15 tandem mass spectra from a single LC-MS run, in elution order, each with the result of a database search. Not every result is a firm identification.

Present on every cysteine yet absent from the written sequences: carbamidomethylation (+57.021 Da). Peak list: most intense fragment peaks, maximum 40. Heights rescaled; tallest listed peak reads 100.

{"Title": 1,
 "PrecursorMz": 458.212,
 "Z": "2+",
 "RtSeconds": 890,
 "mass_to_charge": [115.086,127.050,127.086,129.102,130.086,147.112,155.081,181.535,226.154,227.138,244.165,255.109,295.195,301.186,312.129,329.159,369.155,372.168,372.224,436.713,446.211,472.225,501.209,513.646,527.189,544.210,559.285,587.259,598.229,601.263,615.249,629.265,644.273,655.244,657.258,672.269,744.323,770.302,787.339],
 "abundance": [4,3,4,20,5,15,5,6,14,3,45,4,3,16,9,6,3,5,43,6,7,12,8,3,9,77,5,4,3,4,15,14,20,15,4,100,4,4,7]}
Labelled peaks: 129.102 is y1-H2O, 130.086 is y1-NH3, 147.112 is y1, 226.154 is y2-H2O, 227.138 is y2-NH3, 244.165 is y2, 372.224 is y3, 544.210 is b5, 655.244 is b6-NH3, 672.269 is b6
Interpretation: DGQENQPK
Reliability: moderate
Also possible: none

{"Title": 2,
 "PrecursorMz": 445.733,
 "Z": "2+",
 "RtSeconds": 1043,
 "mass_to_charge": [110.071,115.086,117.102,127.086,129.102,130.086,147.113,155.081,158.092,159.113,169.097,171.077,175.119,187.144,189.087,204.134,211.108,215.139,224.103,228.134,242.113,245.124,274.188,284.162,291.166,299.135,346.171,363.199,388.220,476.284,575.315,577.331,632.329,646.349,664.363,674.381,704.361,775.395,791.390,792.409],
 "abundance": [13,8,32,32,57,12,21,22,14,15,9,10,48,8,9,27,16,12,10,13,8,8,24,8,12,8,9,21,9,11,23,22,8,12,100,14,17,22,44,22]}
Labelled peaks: 158.092 is y1-NH3, 159.113 is a2, 169.097 is b2-H2O, 175.119 is y1, 274.188 is y2, 575.315 is y5, 704.361 is y6, 791.390 is y7
Interpretation: VSETAEVR
Reliability: very strong
Also possible: none
Backbone bonds with an ion: 5 of 7

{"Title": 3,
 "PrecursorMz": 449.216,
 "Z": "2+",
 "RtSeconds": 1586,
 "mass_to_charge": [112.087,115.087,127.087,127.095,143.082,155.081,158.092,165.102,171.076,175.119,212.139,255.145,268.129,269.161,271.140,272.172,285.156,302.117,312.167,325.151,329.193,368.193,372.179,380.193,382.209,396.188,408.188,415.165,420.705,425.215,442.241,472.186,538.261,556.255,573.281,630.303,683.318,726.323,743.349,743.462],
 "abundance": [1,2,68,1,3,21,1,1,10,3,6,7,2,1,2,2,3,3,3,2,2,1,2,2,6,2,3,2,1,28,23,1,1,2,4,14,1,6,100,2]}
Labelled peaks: 112.087 is immonium R-NH3, 158.092 is y1-NH3, 171.076 is a2, 175.119 is y1, 255.145 is y2-NH3, 272.172 is y2, 312.167 is y3-NH3, 329.193 is y3, 472.186 is b4
Interpretation: [Gln->pyro-Glu]-QSLCPGPR
Reliability: strong
Also possible: none
Backbone bonds with an ion: 4 of 7

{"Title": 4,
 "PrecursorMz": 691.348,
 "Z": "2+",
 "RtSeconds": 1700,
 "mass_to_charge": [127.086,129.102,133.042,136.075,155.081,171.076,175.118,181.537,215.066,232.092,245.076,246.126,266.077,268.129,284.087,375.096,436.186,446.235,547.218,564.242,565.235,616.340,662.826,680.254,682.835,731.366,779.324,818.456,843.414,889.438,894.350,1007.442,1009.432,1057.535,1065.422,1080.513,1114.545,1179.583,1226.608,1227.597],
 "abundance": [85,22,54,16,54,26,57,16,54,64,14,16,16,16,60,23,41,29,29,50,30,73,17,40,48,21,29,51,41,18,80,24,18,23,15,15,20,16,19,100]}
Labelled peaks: 136.075 is immonium Y, 175.118 is y1, 547.218 is b4-NH3, 564.242 is b4, 682.835 is p-NH3^2, 818.456 is y8, 1009.432 is b9
Interpretation: RYEDGMTVGVVR
Reliability: strong
Also possible: none
Backbone bonds with an ion: 3 of 11

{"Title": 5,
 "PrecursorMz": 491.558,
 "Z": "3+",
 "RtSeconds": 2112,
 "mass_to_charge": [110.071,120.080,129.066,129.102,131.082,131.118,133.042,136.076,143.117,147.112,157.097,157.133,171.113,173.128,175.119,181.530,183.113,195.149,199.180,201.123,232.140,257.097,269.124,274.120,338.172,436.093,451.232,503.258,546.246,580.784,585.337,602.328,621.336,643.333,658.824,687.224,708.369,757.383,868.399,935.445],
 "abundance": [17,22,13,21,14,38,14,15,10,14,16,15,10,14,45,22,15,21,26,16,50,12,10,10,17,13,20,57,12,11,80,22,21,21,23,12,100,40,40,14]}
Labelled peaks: 133.042 is a1, 175.119 is y1, 232.140 is y2, 436.093 is b3, 503.258 is y5, 602.328 is y6, 687.224 is b6
Interpretation: CDCPPGLAVGVDGR
Reliability: strong
Also possible: none
Backbone bonds with an ion: 6 of 13
Probable co-eluting peptide: LCSGLFER (2+), giving 274.120 is b2, 451.232 is y3, 621.336 is y5, 708.369 is y6, 868.399 is y7

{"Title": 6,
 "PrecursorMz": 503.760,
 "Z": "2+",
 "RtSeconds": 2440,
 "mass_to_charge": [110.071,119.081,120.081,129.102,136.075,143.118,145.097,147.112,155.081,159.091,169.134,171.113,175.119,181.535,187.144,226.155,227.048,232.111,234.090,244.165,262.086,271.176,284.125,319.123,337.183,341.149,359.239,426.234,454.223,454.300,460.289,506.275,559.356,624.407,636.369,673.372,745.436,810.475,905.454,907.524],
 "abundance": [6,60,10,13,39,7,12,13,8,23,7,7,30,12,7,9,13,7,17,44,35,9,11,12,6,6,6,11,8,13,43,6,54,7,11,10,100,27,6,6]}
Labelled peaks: 159.091 is immonium W, 175.119 is y1, 234.090 is a2, 262.086 is b2, 271.176 is y2-NH3, 359.239 is y3, 460.289 is y4, 559.356 is y5, 745.436 is y6
Interpretation: TCWVTAIR
Reliability: very strong
Also possible: none
Backbone bonds with an ion: 5 of 7

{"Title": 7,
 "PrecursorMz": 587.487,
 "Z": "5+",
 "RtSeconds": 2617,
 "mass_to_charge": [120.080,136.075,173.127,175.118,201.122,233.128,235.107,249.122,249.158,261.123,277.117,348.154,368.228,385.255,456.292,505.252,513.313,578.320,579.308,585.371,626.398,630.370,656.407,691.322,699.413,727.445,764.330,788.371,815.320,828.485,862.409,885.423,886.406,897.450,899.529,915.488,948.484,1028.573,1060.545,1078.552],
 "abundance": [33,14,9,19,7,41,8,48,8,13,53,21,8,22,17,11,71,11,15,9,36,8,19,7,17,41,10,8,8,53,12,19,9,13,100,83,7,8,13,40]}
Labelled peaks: 175.118 is y1, 505.252 is y4, 691.322 is y6, 788.371 is y7, 885.423 is y8, 897.450 is b10-NH3
Interpretation: ASGKPVAATMCIGPEGDLHGVPPGECAVR
Reliability: weak
Also possible: none
Probable co-eluting peptide: FEATTLGPALR (2+), giving 277.117 is b2, 348.154 is b3, 456.292 is y4, 513.313 is y5, 626.398 is y6, 727.445 is y7, 899.529 is y9, 1028.573 is y10

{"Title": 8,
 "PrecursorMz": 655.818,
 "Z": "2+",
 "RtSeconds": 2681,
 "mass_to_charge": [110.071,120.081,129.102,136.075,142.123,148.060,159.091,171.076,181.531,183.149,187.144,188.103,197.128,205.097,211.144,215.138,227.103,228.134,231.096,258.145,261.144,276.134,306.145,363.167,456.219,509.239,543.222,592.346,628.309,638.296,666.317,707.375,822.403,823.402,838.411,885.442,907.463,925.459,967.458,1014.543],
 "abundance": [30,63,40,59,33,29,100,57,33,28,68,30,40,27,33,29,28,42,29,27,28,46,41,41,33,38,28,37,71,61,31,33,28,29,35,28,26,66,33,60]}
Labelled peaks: 120.081 is immonium F, 129.102 is y1-H2O, 187.144 is a2, 197.128 is b2-H2O, 215.138 is b2, 258.145 is y2-NH3, 592.346 is y5, 707.375 is y6, 838.411 is y7, 967.458 is y8
Interpretation: ITEEMDGFLQK
Reliability: very strong
Also possible: none
Backbone bonds with an ion: 5 of 10

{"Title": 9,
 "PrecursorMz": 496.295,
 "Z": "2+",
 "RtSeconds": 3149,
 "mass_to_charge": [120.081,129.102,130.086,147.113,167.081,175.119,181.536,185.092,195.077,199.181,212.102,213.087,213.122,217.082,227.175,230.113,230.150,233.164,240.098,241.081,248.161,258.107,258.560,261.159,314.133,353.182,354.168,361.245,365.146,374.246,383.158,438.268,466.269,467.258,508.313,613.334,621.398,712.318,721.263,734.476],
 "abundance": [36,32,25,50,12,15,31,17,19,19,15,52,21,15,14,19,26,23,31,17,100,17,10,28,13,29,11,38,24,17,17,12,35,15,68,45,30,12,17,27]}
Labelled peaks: 120.081 is immonium F, 129.102 is y1-H2O, 130.086 is y1-NH3, 147.113 is y1, 199.181 is int LI-CO, 227.175 is int LI, 230.113 is a2, 230.150 is y2-H2O, 233.164 is int IF-CO, 240.098 is b2-H2O, 241.081 is b2-NH3, 248.161 is y2, 258.107 is b2, 261.159 is int IF, 353.182 is b3-H2O, 354.168 is b3-NH3, 361.245 is y3, 374.246 is int LIF, 466.269 is b4-H2O, 508.313 is y4, 613.334 is b5-H2O, 621.398 is y5, 734.476 is y6
Interpretation: QELIFLTK
Reliability: very strong
Also possible: none
Backbone bonds with an ion: 6 of 7

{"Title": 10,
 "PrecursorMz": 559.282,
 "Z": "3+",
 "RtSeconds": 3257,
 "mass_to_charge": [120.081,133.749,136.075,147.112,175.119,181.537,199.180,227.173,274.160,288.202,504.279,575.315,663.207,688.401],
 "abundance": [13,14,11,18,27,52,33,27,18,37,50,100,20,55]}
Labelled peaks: 175.119 is y1, 199.180 is a2, 227.173 is b2, 288.202 is y2, 504.279 is y4, 575.315 is y5, 688.401 is y6
Interpretation: LLTGNDCDVLASELR
Reliability: strong
Also possible: none
Backbone bonds with an ion: 6 of 14

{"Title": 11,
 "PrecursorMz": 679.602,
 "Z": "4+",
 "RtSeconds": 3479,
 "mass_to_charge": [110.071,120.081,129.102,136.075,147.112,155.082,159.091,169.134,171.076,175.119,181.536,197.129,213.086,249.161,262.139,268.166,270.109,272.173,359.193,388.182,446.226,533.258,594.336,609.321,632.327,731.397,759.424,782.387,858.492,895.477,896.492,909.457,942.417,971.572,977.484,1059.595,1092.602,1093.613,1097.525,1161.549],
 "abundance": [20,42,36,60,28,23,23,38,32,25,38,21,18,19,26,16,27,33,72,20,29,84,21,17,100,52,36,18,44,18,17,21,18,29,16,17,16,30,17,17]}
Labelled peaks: 110.071 is immonium H, 129.102 is y1-H2O, 147.112 is y1, 262.139 is y2, 268.166 is b3, 359.193 is y3, 446.226 is y4, 533.258 is y5, 632.327 is y6, 731.397 is y7, 909.457 is b9
Interpretation: IGPVEVENALAEHPAVAESAVVSSPDK
Reliability: strong
Also possible: none
Backbone bonds with an ion: 9 of 26

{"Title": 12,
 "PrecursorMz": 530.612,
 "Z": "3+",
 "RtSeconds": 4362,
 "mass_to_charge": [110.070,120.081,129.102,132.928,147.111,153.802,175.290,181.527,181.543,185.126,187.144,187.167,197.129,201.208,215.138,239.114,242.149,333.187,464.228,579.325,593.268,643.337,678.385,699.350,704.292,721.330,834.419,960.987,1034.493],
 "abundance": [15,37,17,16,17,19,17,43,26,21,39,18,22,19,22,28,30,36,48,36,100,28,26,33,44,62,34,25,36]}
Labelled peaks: 333.187 is y3, 464.228 is y4, 593.268 is y5, 721.330 is y6, 834.419 is y7, 1034.493 is y9
Interpretation: LDLTLAELQEMASR
Reliability: strong
Also possible: none
Backbone bonds with an ion: 6 of 13

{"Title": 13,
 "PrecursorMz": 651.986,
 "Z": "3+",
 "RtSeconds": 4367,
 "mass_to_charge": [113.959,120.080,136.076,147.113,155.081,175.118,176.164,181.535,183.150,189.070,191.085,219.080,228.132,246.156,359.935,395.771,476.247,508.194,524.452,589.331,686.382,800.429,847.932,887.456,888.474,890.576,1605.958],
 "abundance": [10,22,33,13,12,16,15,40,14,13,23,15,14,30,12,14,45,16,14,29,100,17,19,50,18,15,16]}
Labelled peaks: 136.076 is immonium Y, 175.118 is y1, 189.070 is int GM, 246.156 is y2, 476.247 is y4, 589.331 is y5, 686.382 is y6, 800.429 is y7, 887.456 is y8
Interpretation: YGMTEIGMALSNPLTEAR
Reliability: strong
Also possible: none
Backbone bonds with an ion: 7 of 17

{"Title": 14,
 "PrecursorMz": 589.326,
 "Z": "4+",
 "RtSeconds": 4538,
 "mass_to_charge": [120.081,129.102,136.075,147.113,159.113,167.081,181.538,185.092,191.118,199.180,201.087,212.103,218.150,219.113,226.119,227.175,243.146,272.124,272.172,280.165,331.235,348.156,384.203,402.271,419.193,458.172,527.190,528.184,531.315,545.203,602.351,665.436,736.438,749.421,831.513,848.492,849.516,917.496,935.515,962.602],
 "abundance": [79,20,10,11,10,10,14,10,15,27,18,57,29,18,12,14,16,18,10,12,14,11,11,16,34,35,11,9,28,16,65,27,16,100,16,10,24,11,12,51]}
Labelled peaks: 120.081 is immonium F, 129.102 is y1-H2O, 147.113 is y1, 167.081 is int PS-H2O, 185.092 is int PS, 191.118 is int FA-CO, 199.180 is a2, 201.087 is int AE, 212.103 is int PN, 218.150 is y2, 219.113 is int FA, 227.175 is b2, 243.146 is int NK, 272.124 is int AEA, 331.235 is y3, 348.156 is int FAE, 402.271 is y4, 419.193 is int FAEA, 458.172 is int PNMD, 531.315 is y5, 545.203 is int PNMDS, 602.351 is y6, 665.436 is b6, 749.421 is y7, 831.513 is b8-H2O, 848.492 is y8, 849.516 is b8, 935.515 is y9, 962.602 is b9
Interpretation: ILNKPVPSLPNMDSVFAEAIAK
Reliability: very strong
Also possible: none
Backbone bonds with an ion: 13 of 21

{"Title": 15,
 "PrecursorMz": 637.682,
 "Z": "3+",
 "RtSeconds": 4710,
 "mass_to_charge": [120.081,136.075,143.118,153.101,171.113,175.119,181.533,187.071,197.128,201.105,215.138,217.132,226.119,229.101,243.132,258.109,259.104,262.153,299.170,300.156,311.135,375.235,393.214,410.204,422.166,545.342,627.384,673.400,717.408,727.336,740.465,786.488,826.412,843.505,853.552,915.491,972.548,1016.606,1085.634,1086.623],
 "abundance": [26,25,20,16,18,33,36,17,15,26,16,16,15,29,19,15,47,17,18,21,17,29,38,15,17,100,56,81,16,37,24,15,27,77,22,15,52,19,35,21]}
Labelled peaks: 143.118 is int AV-CO, 171.113 is int AV, 175.119 is y1, 187.071 is int GE, 215.138 is int LE-CO, 243.132 is int LE, 258.109 is int AGE, 262.153 is y2, 299.170 is int QAV, 300.156 is int LEG, 311.135 is b4-H2O, 375.235 is y3, 545.342 is y5, 673.400 is y6, 727.336 is b8, 786.488 is y7, 826.412 is b9, 843.505 is y8, 972.548 is y9, 1085.634 is y10
Interpretation: AAGEAQQAVLEGLQGLLSR
Reliability: very strong
Also possible: none
Backbone bonds with an ion: 10 of 18

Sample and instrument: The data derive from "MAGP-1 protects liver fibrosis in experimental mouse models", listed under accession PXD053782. Species sampled: Mus musculus. Sample conditions: material: liver extracellular matrix scaffold; genotype: wild type (Mfap2+/+ littermate); treatment: carbon tetrachloride (CCl4) injection; time: 8 weeks of CCl4; extract: decellularized insoluble matrix, in-solution digest. Proteolysis was carried out with trypsin. Instrument: LTQ Orbitrap Elite (fragmentation by HCD).